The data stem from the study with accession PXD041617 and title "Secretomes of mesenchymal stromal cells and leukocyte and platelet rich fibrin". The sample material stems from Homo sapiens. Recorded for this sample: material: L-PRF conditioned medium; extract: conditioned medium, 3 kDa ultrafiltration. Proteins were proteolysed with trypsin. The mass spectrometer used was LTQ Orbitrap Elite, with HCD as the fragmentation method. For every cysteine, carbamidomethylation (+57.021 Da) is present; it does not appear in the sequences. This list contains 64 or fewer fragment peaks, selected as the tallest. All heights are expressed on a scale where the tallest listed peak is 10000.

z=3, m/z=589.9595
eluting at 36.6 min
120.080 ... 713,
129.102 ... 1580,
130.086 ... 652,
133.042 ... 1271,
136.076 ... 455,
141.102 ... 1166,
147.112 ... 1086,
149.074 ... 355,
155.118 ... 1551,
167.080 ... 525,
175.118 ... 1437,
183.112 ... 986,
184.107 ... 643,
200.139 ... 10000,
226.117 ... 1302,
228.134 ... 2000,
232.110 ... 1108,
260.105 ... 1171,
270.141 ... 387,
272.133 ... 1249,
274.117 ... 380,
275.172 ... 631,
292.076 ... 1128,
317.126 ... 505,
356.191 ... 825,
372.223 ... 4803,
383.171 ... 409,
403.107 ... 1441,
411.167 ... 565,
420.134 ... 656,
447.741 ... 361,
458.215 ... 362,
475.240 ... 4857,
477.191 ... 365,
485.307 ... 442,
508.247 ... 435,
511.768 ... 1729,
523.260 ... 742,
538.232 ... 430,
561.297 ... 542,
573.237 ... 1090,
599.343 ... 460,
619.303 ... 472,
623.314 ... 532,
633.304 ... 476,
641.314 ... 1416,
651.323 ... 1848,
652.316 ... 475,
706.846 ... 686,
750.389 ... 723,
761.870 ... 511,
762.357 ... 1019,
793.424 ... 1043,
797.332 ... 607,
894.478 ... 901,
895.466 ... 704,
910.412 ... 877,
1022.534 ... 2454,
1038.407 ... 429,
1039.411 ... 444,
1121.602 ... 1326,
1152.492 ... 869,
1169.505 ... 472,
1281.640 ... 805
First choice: NIQMCVGATGHNIPQK (confidence 0.99)
Elemental formula: C73H122N24O23S2
Calculated mass: 1766.8556 Da
Precursor mass error: +0.6 ppm
Matched intensity: 61%
Backbone bonds with an ion: 12 of 15
Protein match: Integrin alpha-IIb (ITGA2B, P08514)
Location: 517-532
Precursor neutral mass: 1766.857 Da
Peptide ends: one end was not made by the enzyme
Explained peaks:
y1+: 147.11
y2+: 275.17
y3+: 372.22
y4+: 485.31
y5+: 599.34
y7+: 793.42
y8+: 894.48
y8++: 447.74
y10+: 1022.53
y10++: 511.77
y11+: 1121.60
y11++: 561.30
y12+: 1281.64
y12++: 641.31
y13++: 706.85
b2+: 228.13
b3+: 356.19
b11+: 1169.51
y1-H2O+: 129.10
y1-NH3+: 130.09
y14-H2O++: 761.87
y14-NH3++: 762.36
b11-NH3+: 1152.49
a2+: 200.14
int. PQ: 226.12
int. QM-CO: 232.11
int. QM: 260.11
int. MC: 292.08
int. CVG: 317.13
int. QMC: 420.13
immonium C(cam): 133.04